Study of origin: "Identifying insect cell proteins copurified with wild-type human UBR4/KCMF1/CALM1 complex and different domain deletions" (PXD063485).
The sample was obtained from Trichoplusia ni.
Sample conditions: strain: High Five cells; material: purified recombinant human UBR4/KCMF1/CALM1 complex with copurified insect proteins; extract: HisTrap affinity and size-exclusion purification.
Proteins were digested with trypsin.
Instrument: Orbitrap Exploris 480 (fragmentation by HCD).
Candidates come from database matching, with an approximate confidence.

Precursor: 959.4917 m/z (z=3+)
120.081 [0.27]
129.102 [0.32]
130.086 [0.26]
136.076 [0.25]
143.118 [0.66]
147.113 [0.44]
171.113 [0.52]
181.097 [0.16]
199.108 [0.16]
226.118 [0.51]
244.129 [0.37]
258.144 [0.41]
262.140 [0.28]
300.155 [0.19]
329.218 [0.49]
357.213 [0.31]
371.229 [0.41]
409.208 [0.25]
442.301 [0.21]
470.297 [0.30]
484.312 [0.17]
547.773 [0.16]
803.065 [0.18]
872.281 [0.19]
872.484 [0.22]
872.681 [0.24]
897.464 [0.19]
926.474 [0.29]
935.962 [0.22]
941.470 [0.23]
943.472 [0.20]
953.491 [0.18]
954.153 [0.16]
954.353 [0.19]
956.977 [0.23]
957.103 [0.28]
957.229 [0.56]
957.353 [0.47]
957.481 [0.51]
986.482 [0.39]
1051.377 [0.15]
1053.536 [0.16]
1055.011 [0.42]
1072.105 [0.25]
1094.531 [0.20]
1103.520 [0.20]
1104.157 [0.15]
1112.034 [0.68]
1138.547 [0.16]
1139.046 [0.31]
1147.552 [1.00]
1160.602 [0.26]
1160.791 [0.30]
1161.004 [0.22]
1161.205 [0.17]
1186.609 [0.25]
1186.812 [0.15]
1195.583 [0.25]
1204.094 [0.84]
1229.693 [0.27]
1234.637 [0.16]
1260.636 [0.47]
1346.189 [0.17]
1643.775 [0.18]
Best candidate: VSGLLLANHTNISSLFDRC(+57.02)LQQFDK, confident, 99%
PTMs: carbamidomethylation on C19 | Error: -4.1 ppm | Explained intensity: 64% | Bonds covered: 15 of 24 | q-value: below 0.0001 | Species: Trichoplusia ni | Observed mass: 2875.453 Da | Order taken from the database: N11-I12, S13-D17, R18-Q22
Fragment matches:
Imm-F: 120.081
y1-H2O: 129.102
y1-NH3: 130.086
int(GL-CO): 143.118
y1: 147.113
int(GL): 171.113
b3-H2O: 226.118
b3: 244.129
int(SGL): 258.144
y2: 262.140
a4: 329.218
b4: 357.213
int(SGLL): 371.229
y3: 409.208
a5: 442.301
b5: 470.297
y8(2+): 547.773
y23(3+): 897.464
y24(3+): 926.474
y15(2+): 935.962
p-H2O(3+): 953.491
y16(2+): 986.482
y17(2+): 1055.011
y8: 1094.531
y18-NH3(2+): 1103.520
y18(2+): 1112.034
y19-H2O(2+): 1138.547
y19-NH3(2+): 1139.046
y19(2+): 1147.552
y20-NH3(2+): 1195.583
y20(2+): 1204.094
b22(2+): 1234.637
y21(2+): 1260.636
y13: 1643.775